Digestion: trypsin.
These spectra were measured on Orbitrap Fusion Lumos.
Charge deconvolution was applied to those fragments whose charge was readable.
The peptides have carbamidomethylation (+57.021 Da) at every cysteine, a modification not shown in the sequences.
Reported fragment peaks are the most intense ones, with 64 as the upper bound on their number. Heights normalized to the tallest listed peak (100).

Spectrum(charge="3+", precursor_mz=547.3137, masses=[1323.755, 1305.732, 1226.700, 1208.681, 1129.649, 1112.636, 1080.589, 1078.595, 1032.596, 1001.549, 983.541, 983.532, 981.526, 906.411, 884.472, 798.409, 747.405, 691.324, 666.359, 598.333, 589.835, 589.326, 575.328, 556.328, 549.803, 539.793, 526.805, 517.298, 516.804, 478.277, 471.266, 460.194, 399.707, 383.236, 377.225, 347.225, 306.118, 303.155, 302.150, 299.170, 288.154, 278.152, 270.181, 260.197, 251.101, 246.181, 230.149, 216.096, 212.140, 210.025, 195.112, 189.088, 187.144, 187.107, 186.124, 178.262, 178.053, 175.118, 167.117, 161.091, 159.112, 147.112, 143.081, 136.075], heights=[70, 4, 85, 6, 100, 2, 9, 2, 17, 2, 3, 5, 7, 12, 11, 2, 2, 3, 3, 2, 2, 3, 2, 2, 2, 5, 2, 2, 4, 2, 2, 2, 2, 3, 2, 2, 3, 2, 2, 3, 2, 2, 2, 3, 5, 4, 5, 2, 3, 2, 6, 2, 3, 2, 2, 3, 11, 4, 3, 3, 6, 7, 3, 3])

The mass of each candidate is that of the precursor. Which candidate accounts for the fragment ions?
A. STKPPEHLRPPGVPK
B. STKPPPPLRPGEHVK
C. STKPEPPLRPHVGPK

The answer is B. b and y ions matched in the spectrum: 6 for A, 11 for B and 5 for C.

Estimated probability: 99%
Peak labels: 147.11 (y1 +K) | 246.18 (y2 +V) | 383.24 (y3 +H) | 666.36 (y6 +PGE) | 1032.60 (y9 +PLR) | 516.80 (y9(2+)) | 1129.65 (y10 +P) | 1226.70 (y11 +P) | 1323.76 (y12 +P) | 189.09 (b2 +ST) | 747.41 (b14(2+)) | 1112.64 (y10-17) | 1208.68 (y11-18) | 1305.73 (y12-18) | 299.17 (b3-18) | 161.09 (a2) | 167.12 (int PP-28) | 195.11 (int PP) | 212.14 (int TK-18) | 230.15 (int TK)